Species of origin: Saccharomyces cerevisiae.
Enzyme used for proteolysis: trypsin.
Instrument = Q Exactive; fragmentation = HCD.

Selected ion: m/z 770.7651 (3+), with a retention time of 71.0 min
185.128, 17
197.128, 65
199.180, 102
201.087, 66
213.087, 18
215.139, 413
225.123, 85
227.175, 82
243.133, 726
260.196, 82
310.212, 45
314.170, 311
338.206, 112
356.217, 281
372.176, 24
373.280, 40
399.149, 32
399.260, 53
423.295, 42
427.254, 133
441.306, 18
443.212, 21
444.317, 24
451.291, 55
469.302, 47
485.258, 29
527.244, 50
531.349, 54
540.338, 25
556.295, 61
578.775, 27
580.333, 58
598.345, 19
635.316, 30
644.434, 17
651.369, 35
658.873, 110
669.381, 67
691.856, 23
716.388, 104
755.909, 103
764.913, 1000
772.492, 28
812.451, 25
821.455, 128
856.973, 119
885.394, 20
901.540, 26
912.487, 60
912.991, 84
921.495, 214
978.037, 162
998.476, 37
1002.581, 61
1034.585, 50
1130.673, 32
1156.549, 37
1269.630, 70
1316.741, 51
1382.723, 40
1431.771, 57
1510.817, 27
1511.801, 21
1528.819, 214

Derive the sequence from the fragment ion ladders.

Since the precursor at m/z 770.7651 has charge 3+, its neutral mass is 2309.273 Da.

y ladder, starting at 19.018 for water plus a proton, read from the C-terminus:
y2 260.196: +241.178 = perhaps K + L/I (order unknown)
y3 373.280: +113.084 = L/I
y4 444.317: +71.037 = A
y5 531.349: +87.032 = S
y6 644.434: +113.085 = L/I
y7 772.492: +128.058 = Q
y8 901.540: +129.048 = E
y9 1002.581: +101.041 = T
y10 1130.673: +128.092 = K
y 1316.741: +186.068 = perhaps W, or A + D, or E + G (order unknown)
y 1431.771: +115.030 = tentatively D
y 1528.819: +97.048 = P
MH+ minus the last y ion: 781.46 = a gap, left open

Starting from a proton (1.007), the b series reads from the N-terminus:
b2 243.133: +242.126 = perhaps E + L/I, or K + N (order unknown)
b3 356.217: +113.084 = L/I
b4 469.302: +113.085 = L/I
b5 598.345: +129.043 = E
b6 669.381: +71.036 = A

From b 669.381, y 1528.819 and the neutral mass: 113.09 = L/I

So far the sequence reads [gap 242.126]LLEALP[gap 115.030][gap 186.068]KTEQLSAL[gap 241.178], with masses in place of the unread parts. I and L are not distinguished.

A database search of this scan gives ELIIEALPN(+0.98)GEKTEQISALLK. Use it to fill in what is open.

Gap 242.126 -> EL (242.127)
Gap 115.030 -> N(+0.98) (115.027)
Gap 186.068 -> GE (186.064)
Gap 241.178 -> LK (241.179)
The whole peptide comes to 2309.273 Da, against 2309.273 measured.

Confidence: 0.99
Ion assignments: 185.128 = int(AL); 199.180 = int(LI-CO); 201.087 = int(EA); 213.087 = int(PN(+0.98)); 215.139 = a2; 225.123 = b2-H2O; 227.175 = int(LI); 243.133 = b2; 260.196 = y2; 314.170 = int(IEA); 338.206 = b3-H2O; 356.217 = b3; 373.280 = y3; 399.149 = int(PN(+0.98)GE); 427.254 = int(IIEA); 441.306 = a4; 444.317 = y4; 451.291 = b4-H2O; 469.302 = b4; 527.244 = int(PN(+0.98)GEK); 531.349 = y5; 580.333 = b5-H2O; 598.345 = b5; 644.434 = y6; 651.369 = b6-H2O; 658.873 = y12^2; 669.381 = b6; 716.388 = y13^2; 755.909 = y14-H2O^2; 764.913 = y14^2; 772.492 = y7; 812.451 = y15-H2O^2; 821.455 = y15^2; 856.973 = y16^2; 901.540 = y8; 912.487 = y17-H2O^2; 912.991 = y17-H2O^2 iso1; 921.495 = y17^2; 978.037 = y18^2; 1002.581 = y9; 1034.585 = y19^2; 1130.673 = y10; 1316.741 = y12; 1431.771 = y13; 1510.817 = y14-H2O; 1511.801 = y14-NH3; 1528.819 = y14